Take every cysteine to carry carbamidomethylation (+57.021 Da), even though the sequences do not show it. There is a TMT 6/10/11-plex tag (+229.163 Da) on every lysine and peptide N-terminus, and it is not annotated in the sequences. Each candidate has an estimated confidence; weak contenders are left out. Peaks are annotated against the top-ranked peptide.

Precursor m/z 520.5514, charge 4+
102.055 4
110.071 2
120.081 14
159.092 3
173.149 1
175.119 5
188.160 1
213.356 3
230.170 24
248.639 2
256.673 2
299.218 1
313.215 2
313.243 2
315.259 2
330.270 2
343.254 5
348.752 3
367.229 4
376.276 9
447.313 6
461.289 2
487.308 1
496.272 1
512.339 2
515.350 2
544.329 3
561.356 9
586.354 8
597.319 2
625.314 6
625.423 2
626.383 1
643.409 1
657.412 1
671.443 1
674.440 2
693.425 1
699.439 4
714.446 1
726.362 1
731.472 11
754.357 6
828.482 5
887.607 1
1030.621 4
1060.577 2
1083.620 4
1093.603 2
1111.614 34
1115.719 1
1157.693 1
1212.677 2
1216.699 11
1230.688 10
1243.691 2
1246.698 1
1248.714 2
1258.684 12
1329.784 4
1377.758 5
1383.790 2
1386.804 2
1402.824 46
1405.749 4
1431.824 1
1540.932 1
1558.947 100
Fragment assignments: 376.276 [y1 +K], 447.313 [y2 +A], 561.356 [y3 +N], 674.440 [y4 +L], 367.229 [b1 +H], 496.272 [b2 +E], 248.639 [b2 2+], 625.314 [b3 +E], 754.357 [b4 +E], 1111.614 [b5 +K], 1258.684 [b6 +F], 1405.749 [b7 +F], 544.329 [y3-NH3], 657.412 [y4-NH3], 1093.603 [b5-H2O], 597.319 [a3], 726.362 [a4], 1083.620 [a5], 1230.688 [a6], 1377.758 [a7], 102.055 [immonium E], 110.071 [immonium H], 120.081 [immonium F], 230.170 [tag ion]
Top candidate: HEEEKFFLNAK - 99%
PTMs: only the fixed ones
Theoretical neutral mass: 2078.1769 Da
Precursor error: -0.2 ppm
Backbone bonds with an ion: 10 of 10
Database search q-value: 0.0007
Taxon: Homo sapiens

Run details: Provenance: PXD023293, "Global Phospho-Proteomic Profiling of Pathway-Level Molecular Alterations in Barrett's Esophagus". Derived from Homo sapiens. Recorded for this sample: material: esophageal biopsy; multiplexed: Barrett's esophagus, paired adjacent normal and non-Barrett's control biopsies. Digestion was done with trypsin. Instrument: Q Exactive HF-X. Note that fragments of known charge are reported as if singly charged.